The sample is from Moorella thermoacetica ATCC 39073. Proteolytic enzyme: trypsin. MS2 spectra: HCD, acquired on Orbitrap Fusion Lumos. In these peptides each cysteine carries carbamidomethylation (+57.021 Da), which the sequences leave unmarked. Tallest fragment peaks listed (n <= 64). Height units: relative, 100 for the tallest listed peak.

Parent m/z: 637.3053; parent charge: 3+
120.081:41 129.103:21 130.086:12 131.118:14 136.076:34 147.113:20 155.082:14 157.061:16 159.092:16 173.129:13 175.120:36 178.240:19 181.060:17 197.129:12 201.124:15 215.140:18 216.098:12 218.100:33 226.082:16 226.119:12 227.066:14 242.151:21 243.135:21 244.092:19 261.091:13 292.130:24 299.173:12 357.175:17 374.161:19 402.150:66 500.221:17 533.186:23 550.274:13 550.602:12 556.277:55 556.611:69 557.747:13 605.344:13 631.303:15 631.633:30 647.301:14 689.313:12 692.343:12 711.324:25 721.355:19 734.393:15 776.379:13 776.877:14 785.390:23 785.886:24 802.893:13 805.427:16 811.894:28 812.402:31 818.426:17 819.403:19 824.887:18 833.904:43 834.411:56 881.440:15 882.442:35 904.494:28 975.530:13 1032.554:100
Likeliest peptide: none found